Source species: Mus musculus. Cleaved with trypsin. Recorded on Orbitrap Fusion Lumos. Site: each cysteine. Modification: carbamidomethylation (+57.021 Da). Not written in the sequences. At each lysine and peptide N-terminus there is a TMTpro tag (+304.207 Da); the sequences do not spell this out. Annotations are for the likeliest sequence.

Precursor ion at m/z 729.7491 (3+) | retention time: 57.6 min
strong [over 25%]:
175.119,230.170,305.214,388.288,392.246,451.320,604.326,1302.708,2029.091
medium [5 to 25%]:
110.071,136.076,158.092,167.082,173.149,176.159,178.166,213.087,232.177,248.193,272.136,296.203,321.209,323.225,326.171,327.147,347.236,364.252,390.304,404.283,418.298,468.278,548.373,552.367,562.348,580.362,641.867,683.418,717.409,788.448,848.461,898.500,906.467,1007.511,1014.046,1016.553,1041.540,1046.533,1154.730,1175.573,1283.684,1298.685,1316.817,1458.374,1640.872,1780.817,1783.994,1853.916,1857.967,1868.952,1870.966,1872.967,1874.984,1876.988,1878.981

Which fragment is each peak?
451.320,y1
580.362,y2
898.500,y10++
392.246,b1
604.326,b3
717.409,b4
788.448,b5
1046.533,b7
1175.573,b8
562.348,y2-H2O
364.252,a1
305.214,intact tag

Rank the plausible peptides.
{"SPDLAEEEKEK": "almost certain, 99%"}